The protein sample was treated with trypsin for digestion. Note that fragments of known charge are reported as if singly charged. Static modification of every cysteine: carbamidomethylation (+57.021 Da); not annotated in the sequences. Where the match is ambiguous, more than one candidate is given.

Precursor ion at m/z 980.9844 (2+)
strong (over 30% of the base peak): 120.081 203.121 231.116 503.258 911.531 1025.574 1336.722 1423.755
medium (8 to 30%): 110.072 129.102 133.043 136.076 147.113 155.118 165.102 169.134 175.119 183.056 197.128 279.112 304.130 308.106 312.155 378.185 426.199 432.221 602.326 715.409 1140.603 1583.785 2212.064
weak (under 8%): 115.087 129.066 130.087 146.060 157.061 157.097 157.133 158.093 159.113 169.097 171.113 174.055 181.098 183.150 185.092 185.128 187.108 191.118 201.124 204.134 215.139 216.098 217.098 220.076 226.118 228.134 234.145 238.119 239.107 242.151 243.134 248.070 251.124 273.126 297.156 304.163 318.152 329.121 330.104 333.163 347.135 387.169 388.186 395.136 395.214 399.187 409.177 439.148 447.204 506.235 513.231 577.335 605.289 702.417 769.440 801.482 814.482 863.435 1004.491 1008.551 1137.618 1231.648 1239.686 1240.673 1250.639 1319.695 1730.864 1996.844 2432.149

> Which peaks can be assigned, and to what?
* 120.081 = immonium F
* 133.043 = immonium C(cam)
* 157.097 = internal SP-CO
* 158.093 = y1-NH3+
* 169.134 = internal PV-CO
* 171.113 = internal VA
* 175.119 = y1+
* 185.092 = internal SP
* 197.128 = internal PV
* 203.121 = a2+
* 220.076 = internal CS-CO
* 231.116 = b2+
* 248.070 = internal CS
* 304.163 = y2+
* 308.106 = internal FC
* 312.155 = internal PVD
* 378.185 = b3+
* 395.136 = internal FCS
* 399.187 = internal SPVD
* 426.199 = internal PVDN
* 432.221 = y3+
* 439.148 = internal MFC
* 503.258 = y4+
* 602.326 = y5+
* 715.409 = y6+
* 814.482 = y7+
* 911.531 = y8+
* 1008.551 = y9-NH3+
* 1025.574 = y9+
* 1140.603 = y10+
* 1319.695 = y12-NH3+
* 1336.722 = y12+
* 1423.755 = y13+
* 1583.785 = y14+
* 1730.864 = y15+

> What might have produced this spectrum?
1) VMFCSPVDNPVLVAQER (0.99)